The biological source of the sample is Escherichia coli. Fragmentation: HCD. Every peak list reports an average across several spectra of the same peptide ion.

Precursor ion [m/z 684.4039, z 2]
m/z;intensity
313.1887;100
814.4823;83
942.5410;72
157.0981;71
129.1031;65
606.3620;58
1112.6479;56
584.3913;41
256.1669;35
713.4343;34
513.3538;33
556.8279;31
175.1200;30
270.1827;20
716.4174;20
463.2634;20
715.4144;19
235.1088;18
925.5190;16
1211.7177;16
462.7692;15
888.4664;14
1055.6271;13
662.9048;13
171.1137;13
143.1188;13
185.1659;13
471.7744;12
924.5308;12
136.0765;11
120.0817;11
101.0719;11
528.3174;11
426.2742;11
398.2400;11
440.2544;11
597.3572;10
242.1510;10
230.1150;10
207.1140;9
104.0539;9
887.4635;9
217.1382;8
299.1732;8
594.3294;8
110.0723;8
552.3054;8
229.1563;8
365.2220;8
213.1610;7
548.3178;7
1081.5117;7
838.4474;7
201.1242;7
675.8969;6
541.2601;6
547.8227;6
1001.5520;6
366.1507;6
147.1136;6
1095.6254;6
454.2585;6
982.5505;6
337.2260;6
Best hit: (carb)-IVGLQTEAPLKR
Estimated confidence: near certain
Protein match: Formate acetyltransferase 1 (pflB, P09373)
Assigned peaks: immonium Q = 101.0719 | a1 = 129.1031 | int(GL-CO) = 143.1188 | b1 = 157.0981 | int(GL) = 171.1137 | y1 = 175.1200 | int(QT) = 230.1150 | int(LQ) = 242.1510 | b2 = 256.1669 | int(VGL) = 270.1827 | int(GLQ) = 299.1732 | b3 = 313.1887 | int(VGLQ) = 398.2400 | b4 = 426.2742 | y8-H2O 2+ = 462.7692 | y8-NH3 2+ = 463.2634 | y8 2+ = 471.7744 | y4 = 513.3538 | y9 2+ = 528.3174 | y10-H2O 2+ = 547.8227 | y10-NH3 2+ = 548.3178 | y10 2+ = 556.8279 | y5 = 584.3913 | b11 2+ = 597.3572 | y11 2+ = 606.3620 | precursor-NH3 2+ = 675.8969 | y6 = 713.4343 | y7 = 814.4823 | y8-H2O = 924.5308 | y8-NH3 = 925.5190 | y8 = 942.5410 | y9 = 1055.6271 | y10-NH3 = 1095.6254 | y10 = 1112.6479 | y11 = 1211.7177